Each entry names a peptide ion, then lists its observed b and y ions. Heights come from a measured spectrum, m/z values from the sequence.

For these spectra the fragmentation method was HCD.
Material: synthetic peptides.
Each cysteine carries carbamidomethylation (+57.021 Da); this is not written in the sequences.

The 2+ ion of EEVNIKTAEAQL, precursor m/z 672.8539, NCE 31
132.102 21 y1
259.092 100 b2
260.160 25 y2
331.198 9 y3
358.161 18 b3
472.204 21 b4
543.277 9 b10^2+
585.288 21 b5
760.420 39 y7
814.430 12 b7
885.468 9 b8
987.547 18 y9
1014.510 16 b9
1085.547 14 b10
1086.615 19 y10
1213.606 5 b11

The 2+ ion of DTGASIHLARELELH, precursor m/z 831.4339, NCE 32
156.077 100 y1
217.082 4 b2
269.161 21 y2
274.103 4 b3
345.140 6 b4
398.203 5 y3
432.173 7 b5
511.287 2 y4
545.257 1 b6
559.309 12 y9^2+
576.294 7 b11^2+
615.851 4 y10^2+
632.836 4 b12^2+
659.367 6 y11^2+
682.315 7 b7
694.886 2 y12^2+
697.357 28 b13^2+
723.397 7 y13^2+
753.899 14 b14^2+
773.920 15 y14^2+
795.400 5 b8
796.431 6 y6
866.437 1 b9
867.468 15 y7
980.552 15 y8
1022.538 2 b10
1117.611 21 y9
1151.580 2 b11
1230.695 4 y10
1264.664 4 b12
1393.707 13 b13
1506.791 8 b14

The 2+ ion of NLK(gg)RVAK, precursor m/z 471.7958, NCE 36
147.113 72 y1
218.150 36 y2
228.134 16 b2
363.224 14 b5^2+
414.774 35 y6^2+
473.319 42 y4
626.373 18 b4
715.457 100 y5
725.442 21 b5
796.479 16 b6
828.541 31 y6